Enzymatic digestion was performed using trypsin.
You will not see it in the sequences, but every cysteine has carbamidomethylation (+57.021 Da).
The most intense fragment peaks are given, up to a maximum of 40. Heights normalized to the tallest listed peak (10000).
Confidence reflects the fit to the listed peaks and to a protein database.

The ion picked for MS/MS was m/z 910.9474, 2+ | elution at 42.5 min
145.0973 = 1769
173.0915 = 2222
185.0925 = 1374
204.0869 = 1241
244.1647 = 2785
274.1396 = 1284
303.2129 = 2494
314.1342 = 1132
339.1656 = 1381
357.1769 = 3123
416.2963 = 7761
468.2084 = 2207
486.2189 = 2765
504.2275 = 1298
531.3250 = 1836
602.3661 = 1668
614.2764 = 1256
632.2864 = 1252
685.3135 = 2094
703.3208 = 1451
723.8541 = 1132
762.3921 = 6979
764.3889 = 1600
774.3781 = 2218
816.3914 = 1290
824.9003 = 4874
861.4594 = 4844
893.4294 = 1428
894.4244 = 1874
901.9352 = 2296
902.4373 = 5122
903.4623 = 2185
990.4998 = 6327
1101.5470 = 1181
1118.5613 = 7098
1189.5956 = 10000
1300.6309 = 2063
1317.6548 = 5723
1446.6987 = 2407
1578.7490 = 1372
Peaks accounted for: 303.2129 = y2 +RK; 416.2963 = y3 +I; 531.3250 = y4 +D; 602.3661 = y5 +A; 762.3921 = y6 +C; 861.4594 = y7 +V; 990.4998 = y8 +E; 1118.5613 = y9 +Q; 1189.5956 = y10 +A; 1317.6548 = y11 +Q; 1446.6987 = y12 +E; 723.8541 = y12^2; 774.3781 = y13^2 +T; 824.9003 = y14^2 +T; 173.0915 = b2 +TA; 274.1396 = b3 +T; 504.2275 = b5 +TE; 632.2864 = b6 +Q; 703.3208 = b7 +A; 1300.6309 = y11-NH3; 816.3914 = y14-NH3^2; 357.1769 = b4-H2O; 486.2189 = b5-H2O; 614.2764 = b6-H2O; 685.3135 = b7-H2O; 145.0973 = a2; 901.9352 = p-H2O^2; 902.4373 = p-NH3^2
Call: TATTEQAQEVCADIRK
Confidence: 99%
Next best: none
PTMs: only the fixed ones
Calculated mass: 1819.8734 Da
Precursor mass error: +3.7 ppm
Share of listed intensity explained: 83%
Bonds covered: 13 of 15
Neutral mass: 1819.880 Da